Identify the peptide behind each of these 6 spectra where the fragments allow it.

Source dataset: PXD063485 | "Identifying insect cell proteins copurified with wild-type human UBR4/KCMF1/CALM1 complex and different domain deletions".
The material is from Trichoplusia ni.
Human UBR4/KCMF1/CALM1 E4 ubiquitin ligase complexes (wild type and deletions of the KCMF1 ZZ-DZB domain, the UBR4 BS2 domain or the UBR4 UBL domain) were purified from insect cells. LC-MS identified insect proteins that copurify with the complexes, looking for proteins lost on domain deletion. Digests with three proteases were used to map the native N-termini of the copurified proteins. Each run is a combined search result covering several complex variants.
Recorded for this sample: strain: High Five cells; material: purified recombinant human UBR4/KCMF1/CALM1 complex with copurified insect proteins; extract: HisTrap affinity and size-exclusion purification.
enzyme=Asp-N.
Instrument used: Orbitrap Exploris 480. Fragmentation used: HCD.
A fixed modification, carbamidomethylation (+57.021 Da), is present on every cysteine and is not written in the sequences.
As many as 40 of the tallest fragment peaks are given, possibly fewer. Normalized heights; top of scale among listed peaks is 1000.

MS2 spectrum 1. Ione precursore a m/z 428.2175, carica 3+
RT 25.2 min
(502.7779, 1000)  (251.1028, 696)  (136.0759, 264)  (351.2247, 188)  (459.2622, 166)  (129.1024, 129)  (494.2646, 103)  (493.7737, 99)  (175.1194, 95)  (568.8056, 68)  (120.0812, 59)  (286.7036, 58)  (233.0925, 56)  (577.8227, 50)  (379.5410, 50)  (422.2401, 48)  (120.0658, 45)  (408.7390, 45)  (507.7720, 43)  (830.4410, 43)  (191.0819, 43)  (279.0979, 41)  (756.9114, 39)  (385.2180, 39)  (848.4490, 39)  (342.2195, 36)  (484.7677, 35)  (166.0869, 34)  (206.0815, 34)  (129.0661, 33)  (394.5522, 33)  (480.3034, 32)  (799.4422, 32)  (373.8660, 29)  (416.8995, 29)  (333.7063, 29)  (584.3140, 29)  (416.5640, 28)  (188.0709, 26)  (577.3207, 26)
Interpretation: DYSTDEKLRR, 99%
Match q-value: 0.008 | Taxon: Trichoplusia ni
Labelled peaks: 175.12 -> y1, 286.70 -> y4^2, 351.22 -> y5^2, 408.74 -> y6^2, 459.26 -> y7^2, 502.78 -> y8^2, 584.31 -> y9^2, 279.10 -> b2, 342.22 -> y5-H2O^2, 799.44 -> y6-NH3, 493.77 -> y8-H2O^2, 494.26 -> y8-NH3^2, 251.10 -> a2, 136.08 -> imm Y

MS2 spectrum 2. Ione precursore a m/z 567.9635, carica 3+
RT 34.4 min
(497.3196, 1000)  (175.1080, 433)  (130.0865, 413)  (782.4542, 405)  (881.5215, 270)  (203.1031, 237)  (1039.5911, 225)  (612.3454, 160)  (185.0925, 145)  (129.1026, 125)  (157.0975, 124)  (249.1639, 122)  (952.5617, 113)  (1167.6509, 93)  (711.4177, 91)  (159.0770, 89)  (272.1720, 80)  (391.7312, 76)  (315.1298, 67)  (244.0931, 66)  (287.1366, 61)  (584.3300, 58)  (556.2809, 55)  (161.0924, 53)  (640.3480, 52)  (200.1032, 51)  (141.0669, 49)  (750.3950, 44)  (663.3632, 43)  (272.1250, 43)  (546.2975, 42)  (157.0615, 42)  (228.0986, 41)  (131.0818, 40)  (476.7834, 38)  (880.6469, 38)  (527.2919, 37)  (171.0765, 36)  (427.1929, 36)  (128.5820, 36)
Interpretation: none found

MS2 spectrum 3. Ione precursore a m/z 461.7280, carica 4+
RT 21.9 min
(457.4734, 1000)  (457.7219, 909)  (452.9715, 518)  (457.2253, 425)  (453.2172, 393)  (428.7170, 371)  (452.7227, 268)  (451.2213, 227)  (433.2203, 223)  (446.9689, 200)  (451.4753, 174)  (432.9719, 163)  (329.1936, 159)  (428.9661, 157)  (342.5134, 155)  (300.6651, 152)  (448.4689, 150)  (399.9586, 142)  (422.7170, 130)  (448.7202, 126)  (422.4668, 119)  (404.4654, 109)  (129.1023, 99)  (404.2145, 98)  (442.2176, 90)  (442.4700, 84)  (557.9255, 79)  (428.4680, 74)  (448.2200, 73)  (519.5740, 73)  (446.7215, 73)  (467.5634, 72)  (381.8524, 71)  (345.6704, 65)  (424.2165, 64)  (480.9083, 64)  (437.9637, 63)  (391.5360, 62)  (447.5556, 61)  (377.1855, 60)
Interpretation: DDRFREGPRDRDGPR, 90%
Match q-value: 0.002 | Taxon: Trichoplusia ni
Labelled peaks: 329.19 -> y3, 300.67 -> y5^2, 342.51 -> y9^3, 404.21 -> y13^4, 432.97 -> y14^4, 345.67 -> b5^2, 377.19 -> b9^3, 467.56 -> b11^3, 457.23 -> precursor-H2O^4, 457.47 -> precursor-NH3^4, 433.22 -> internal-FRE, 404.47 -> y13^4 M+1, 457.72 -> precursor-NH3^4 M+1

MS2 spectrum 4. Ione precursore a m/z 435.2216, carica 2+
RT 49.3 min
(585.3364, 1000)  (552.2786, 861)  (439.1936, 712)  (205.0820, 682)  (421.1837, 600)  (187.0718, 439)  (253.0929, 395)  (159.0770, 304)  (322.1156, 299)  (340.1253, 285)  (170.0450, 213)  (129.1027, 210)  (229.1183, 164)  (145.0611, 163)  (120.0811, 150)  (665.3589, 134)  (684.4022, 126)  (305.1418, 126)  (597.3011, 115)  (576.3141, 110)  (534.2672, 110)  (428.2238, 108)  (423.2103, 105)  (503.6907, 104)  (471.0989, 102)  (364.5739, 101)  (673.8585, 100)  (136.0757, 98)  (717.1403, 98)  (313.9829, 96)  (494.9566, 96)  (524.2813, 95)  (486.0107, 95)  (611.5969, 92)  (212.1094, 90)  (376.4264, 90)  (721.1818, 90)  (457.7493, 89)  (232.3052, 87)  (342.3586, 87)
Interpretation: DHSVIIDA, 95%
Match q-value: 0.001 | Taxon: Trichoplusia ni
Labelled peaks: 205.08 -> y2, 253.09 -> b2, 340.13 -> b3, 439.19 -> b4, 552.28 -> b5, 665.36 -> b6, 187.07 -> y2-H2O, 322.12 -> b3-H2O, 421.18 -> b4-H2O, 534.27 -> b5-H2O, 524.28 -> a5, 229.12 -> internal-ID

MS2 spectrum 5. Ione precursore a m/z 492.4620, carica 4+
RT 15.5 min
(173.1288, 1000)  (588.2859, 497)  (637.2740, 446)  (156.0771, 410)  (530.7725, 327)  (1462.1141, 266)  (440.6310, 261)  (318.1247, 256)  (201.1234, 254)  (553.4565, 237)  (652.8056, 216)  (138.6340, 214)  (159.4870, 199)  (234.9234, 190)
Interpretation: DCRCAEDCERPGKSAR, 60%
Labelled peaks: 530.77 -> y9^2, 588.29 -> y10^2, 652.81 -> y11^2

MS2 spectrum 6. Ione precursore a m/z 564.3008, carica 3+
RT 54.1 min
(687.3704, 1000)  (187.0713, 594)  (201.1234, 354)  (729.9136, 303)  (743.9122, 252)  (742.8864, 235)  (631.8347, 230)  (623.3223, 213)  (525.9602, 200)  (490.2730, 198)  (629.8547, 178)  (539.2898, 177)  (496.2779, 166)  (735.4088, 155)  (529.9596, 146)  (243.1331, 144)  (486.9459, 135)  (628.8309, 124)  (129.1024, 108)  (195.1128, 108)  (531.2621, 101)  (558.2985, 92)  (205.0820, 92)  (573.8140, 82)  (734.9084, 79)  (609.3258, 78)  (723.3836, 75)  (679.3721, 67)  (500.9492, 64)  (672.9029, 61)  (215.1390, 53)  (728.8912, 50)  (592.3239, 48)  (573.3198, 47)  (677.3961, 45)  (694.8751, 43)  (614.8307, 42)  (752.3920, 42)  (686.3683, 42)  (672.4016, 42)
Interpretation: DLGRMTSSGRIAKLEG, 90%
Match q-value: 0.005 | Taxon: Trichoplusia ni
Labelled peaks: 205.08 -> y2, 525.96 -> y15^3, 531.26 -> b10^2, 623.32 -> b12^2, 687.37 -> b13^2, 743.91 -> b14^2, 187.07 -> y2-H2O, 694.88 -> y13-NH3^2, 723.38 -> y14-NH3^2, 734.91 -> b14-H2O^2, 201.12 -> a2, 558.30 -> precursor-H2O^3, 215.14 -> internal-LE-CO, 243.13 -> internal-LE